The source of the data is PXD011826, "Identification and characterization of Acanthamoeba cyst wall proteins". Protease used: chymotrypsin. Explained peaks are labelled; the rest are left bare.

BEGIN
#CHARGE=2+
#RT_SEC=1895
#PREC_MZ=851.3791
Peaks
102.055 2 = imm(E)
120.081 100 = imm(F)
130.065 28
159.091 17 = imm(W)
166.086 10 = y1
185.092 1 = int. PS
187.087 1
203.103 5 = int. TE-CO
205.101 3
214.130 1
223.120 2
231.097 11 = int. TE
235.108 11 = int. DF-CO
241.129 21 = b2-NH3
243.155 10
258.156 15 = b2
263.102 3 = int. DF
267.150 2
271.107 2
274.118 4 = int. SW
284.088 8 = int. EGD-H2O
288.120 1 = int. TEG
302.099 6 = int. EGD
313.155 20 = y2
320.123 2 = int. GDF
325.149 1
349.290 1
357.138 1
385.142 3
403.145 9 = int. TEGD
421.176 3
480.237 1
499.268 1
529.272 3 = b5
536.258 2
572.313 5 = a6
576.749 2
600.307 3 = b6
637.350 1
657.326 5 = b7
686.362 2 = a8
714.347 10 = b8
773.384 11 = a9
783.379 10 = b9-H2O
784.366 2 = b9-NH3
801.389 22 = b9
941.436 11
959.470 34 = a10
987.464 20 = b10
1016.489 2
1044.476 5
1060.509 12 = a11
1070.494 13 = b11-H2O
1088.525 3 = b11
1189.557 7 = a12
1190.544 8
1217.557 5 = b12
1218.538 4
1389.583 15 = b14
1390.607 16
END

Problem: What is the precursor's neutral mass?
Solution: Result 1700.744 Da; calc: (m/z − 1.00728) × 2.

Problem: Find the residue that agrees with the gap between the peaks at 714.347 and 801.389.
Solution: The gap amounts to 87.042; the matching residue is serine (S) at residue mass 87.032.

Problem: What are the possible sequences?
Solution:
#1 TRPSSAGGSWTEGDFF [99%]

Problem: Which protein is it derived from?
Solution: Carbohydrate binding domain cbm49 protein (ACA1_245650, L8GK98), residues 178 to 193.

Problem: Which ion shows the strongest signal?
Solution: The m/z 120.081 peak is imm(F), meaning the immonium ion of phenylalanine.

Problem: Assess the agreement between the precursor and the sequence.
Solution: Referenced to the computed m/z of 851.3788, the error is +0.3 ppm.